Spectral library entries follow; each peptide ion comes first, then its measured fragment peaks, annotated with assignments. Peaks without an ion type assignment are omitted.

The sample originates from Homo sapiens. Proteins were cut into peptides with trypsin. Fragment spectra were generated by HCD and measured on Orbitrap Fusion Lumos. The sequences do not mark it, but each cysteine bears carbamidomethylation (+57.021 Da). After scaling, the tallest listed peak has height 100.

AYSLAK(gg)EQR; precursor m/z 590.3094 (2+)
1) 136.075, 25 "immonium Y"
2) 207.112, 78 "a2"
3) 235.106, 28 "b2"
4) 322.139, 23 "b3"
5) 373.201, 24 "y5²⁺"
6) 674.355, 35 "y4"
7) 745.397, 100 "y5"
8) 945.512, 90 "y7"
ID confidence: confident, 99%

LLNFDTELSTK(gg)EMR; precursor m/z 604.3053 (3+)
1) 175.119, 9 "y1"
2) 199.180, 78 "a2"
3) 227.175, 25 "b2"
4) 228.134, 8 "int. LN"
5) 231.097, 5 "int. TE"
6) 234.124, 30 "int. NF-CO"
7) 262.119, 17 "int. NF"
8) 263.103, 4 "int. FD"
9) 306.160, 16 "y2"
10) 341.219, 8 "b3"
11) 377.146, 8 "int. NFD"
12) 389.699, 6 "y5²⁺"
13) 435.203, 15 "y3"
14) 478.195, 5 "int. NFDT"
15) 489.756, 4 "y7²⁺"
16) 662.315, 7 "y10²⁺"
17) 677.340, 19 "y4"
18) 726.843, 4 "y11-H2O²⁺"
19) 735.848, 11 "y11²⁺"
20) 778.387, 32 "y5"
21) 784.363, 5 "y12-NH3²⁺"
22) 792.872, 10 "y12²⁺"
23) 816.379, 4 "b7-NH3"
24) 847.409, 5 "y6-H2O"
25) 849.409, 4 "y13²⁺"
26) 865.419, 100 "y6"
27) 978.502, 58 "y7"
28) 1089.531, 4 "y8-H2O"
29) 1107.543, 30 "y8"
30) 1208.592, 34 "y9"
31) 1305.608, 5 "y10-H2O"
32) 1323.617, 44 "y10"
33) 1470.687, 5 "y11"
ID confidence: confident, 99%